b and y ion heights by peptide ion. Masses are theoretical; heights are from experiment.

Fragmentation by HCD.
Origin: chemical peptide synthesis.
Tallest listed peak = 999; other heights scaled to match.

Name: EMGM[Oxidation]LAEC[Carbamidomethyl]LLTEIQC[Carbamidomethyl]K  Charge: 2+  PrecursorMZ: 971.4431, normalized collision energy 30
(147.113 114) "y1"
(307.143 818) "y2"
(318.112 244) "b3"
(435.202 599) "y3"
(465.147 230) "b4"
(548.286 780) "y4"
(578.231 59) "b5"
(649.268 106) "b6"
(677.329 525) "y5"
(778.376 999) "y6"
(841.402 44) "y14²⁺"
(891.460 724) "y7"
(1004.544 390) "y8"
(1164.575 804) "y9"
(1293.618 940) "y10"
(1364.655 970) "y11"
(1477.739 372) "y12"

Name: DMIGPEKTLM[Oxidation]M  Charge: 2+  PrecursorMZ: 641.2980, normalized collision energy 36
(150.058 172) "y1"
(247.075 999) "b2"
(297.094 267) "y2"
(360.159 91) "b3"
(386.189 13) "b7²⁺"
(410.178 27) "y3"
(417.180 53) "b4"
(433.212 289) "y7²⁺"
(436.713 12) "b8²⁺"
(461.722 50) "y8²⁺"
(511.225 21) "y4"
(518.264 21) "y9²⁺"
(639.320 129) "y5"
(768.363 42) "y6"
(771.371 11) "b7"
(865.416 218) "y7"
(872.418 57) "b8"
(922.437 453) "y8"
(985.502 44) "b9"
(1035.521 51) "y9"

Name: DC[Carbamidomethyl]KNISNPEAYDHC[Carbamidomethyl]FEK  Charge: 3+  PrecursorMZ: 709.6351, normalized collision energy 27
(147.113 195) "y1"
(276.065 294) "b2"
(276.155 69) "y2"
(359.663 11) "b6²⁺"
(360.660 142) "y5²⁺"
(404.160 91) "b3"
(416.685 66) "b7²⁺"
(418.174 41) "y6²⁺"
(423.224 62) "y3"
(465.211 66) "b8²⁺"
(499.705 125) "y7²⁺"
(518.203 172) "b4"
(529.732 86) "b9²⁺"
(535.224 216) "y8²⁺"
(565.251 33) "b10²⁺"
(583.254 177) "y4"
(599.745 22) "y9²⁺"
(631.287 224) "b5"
(648.272 999) "y10²⁺"
(704.296 507) "b12²⁺"
(705.293 128) "y11²⁺"
(718.319 84) "b6"
(720.313 295) "y5"
(748.809 365) "y12²⁺"
(772.825 26) "b13²⁺"
(805.351 171) "y13²⁺"
(832.362 352) "b7"
(835.340 242) "y6"
(852.841 20) "b14²⁺"
(862.373 418) "y14²⁺"
(926.420 223) "y15²⁺"
(990.896 52) "b16²⁺"
(998.404 398) "y7"
(1058.457 45) "b9"
(1069.441 496) "y8"
(1129.494 30) "b10"
(1198.483 100) "y9"
(1295.536 254) "y10"
(1407.584 21) "b12"
(1409.579 24) "y11"
(1496.611 45) "y12"

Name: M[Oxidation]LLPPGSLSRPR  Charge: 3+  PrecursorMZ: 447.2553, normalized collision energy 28
(175.119 9) "y1"
(261.127 137) "b2"
(272.172 11) "y2"
(358.214 2) "y6²⁺"
(374.211 139) "b3"
(386.725 10) "y7²⁺"
(435.251 141) "y8²⁺"
(483.778 999) "y9²⁺"
(540.320 301) "y10²⁺"
(596.862 30) "y11²⁺"
(628.389 3) "y5"
(715.421 2) "y6"
(772.442 9) "y7"
(869.495 32) "y8"